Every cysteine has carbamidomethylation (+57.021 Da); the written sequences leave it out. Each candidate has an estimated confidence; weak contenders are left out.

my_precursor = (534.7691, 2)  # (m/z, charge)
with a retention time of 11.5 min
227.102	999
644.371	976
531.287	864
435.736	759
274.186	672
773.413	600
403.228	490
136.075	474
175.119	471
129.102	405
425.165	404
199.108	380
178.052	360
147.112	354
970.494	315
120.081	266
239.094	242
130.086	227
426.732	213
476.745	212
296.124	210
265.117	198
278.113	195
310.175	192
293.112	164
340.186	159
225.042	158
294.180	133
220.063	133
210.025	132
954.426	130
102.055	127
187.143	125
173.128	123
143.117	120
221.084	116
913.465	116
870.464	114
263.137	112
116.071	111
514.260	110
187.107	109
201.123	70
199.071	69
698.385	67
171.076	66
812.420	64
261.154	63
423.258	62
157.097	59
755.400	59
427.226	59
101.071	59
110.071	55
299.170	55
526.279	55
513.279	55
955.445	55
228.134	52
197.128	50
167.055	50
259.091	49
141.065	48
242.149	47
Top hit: (pyro)-QSPELQEVR
How sure: 0.99
Molecular formula: C45H73N13O17; Monoisotopic mass: 1067.5247 Da; Error: -1.0 ppm; Explained intensity: 58%; Backbone bonds with an ion: 7 of 8; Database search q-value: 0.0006; Source protein: ABC transporter G family member 9 (abcG9, Q8T683); Location: 1101-1109; Organism: Dictyostelium discoideum; Precursor neutral mass: 1067.524 Da
Marked peaks:
* 101.07 = Q immonium
* 102.06 = E immonium
* 171.08 = a2
* 175.12 = y1
* 199.07 = b2
* 199.11 = int PE-28
* 227.10 = int PE
* 242.15 = int LQ
* 274.19 = y2
* 278.11 = b3-18
* 296.12 = b3
* 340.19 = int PEL
* 403.23 = y3
* 425.17 = b4
* 426.73 = y7-18(2+)
* 427.23 = y7-17(2+)
* 435.74 = y7(2+)
* 513.28 = y4-18
* 514.26 = y4-17
* 531.29 = y4
* 644.37 = y5
* 755.40 = y6-18
* 773.41 = y6
* 870.46 = y7

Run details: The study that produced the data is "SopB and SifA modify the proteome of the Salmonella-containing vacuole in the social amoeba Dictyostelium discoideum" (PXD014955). The study covers Dictyostelium discoideum and Salmonella enterica subsp. enterica serovar Typhimurium str. 14028S. Protease used: trypsin. Instrument: Q Exactive, HCD.